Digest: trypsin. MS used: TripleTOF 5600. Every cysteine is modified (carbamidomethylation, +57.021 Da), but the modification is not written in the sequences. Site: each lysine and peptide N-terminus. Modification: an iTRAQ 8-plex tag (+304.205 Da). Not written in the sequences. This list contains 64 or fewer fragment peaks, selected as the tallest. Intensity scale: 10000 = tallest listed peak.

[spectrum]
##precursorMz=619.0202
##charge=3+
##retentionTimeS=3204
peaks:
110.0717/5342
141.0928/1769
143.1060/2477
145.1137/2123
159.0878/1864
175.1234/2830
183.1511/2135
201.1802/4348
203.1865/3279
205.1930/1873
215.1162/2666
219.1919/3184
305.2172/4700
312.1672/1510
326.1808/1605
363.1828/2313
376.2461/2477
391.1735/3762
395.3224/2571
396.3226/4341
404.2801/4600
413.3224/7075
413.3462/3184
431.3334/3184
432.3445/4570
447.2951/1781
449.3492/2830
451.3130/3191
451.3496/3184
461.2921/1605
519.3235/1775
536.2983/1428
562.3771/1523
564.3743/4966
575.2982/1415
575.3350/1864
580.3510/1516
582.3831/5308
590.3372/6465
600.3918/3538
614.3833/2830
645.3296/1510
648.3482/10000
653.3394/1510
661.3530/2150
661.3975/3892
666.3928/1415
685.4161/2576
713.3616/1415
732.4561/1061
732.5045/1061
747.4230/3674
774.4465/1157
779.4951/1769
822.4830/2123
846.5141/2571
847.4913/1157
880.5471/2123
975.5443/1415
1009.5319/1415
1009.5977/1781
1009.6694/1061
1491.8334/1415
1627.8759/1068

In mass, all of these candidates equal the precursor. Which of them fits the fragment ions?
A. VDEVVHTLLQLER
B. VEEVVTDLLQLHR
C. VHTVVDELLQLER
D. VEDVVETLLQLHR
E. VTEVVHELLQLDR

Candidate D.

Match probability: 99%
Assignments:
648.3482: b3
110.0717: immonium H
305.2172: cleaved tag
404.2801: b1
747.4230: b4
175.1234: y1
880.5471: y7
1009.5977: y8
779.4951: y6
536.2983: y4-NH3
666.3928: y5
975.5443: b6